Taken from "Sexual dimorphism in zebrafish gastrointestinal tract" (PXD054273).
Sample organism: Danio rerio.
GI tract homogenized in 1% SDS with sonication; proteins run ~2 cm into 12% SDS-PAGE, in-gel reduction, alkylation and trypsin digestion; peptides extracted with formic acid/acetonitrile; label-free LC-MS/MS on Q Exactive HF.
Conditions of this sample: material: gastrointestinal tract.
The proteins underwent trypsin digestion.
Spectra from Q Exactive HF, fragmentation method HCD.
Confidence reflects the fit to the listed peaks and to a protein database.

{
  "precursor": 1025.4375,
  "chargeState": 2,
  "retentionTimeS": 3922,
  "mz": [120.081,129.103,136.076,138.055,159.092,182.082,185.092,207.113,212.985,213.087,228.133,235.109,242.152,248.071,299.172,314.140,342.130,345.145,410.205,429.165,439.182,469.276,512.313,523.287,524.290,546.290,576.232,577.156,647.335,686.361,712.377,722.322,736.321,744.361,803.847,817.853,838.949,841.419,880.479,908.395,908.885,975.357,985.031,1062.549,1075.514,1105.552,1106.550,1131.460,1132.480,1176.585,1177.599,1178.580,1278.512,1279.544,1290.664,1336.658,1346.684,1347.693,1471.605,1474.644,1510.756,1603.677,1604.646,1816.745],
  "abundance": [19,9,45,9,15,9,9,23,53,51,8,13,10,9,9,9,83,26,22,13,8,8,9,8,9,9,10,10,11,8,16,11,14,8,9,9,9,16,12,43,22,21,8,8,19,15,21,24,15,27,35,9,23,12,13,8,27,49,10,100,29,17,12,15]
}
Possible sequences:
1. FSPDEPVFRPDGNSC[Carbamidomethyl]YY	confident, 99%
Modifications: carbamidomethylation on C15 | Elemental formula: C92H124N22O30S | Calculated mass: 2048.8574 Da | Precursor error: +1.5 ppm | Matched intensity: 42% | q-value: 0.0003 | Source protein: Acta1 protein (dpp4, B5DDZ4) | Residues: 340-356 | Taxon: Danio rerio | Neutral mass: 2048.860 Da | Termini: one end was not made by the enzyme | Residues whose order the peaks leave open: F1-S2, P3-D4, P6-V7, P10-C15
Interpreted peaks:
  182.082 y1
  345.145 y2
  975.357 y8
  1131.460 y9
  1278.512 y10
  1474.644 y12
  1603.677 y13
  908.395 y15²⁺
  235.109 b2
  576.232 b5
  1075.514 b9
  207.113 a2
  342.130 internal-PDE
  429.165 internal-SPDE
  439.182 internal-PDEP
  712.377 internal-PVFRPD
  120.081 imm(F)
  136.076 imm(Y)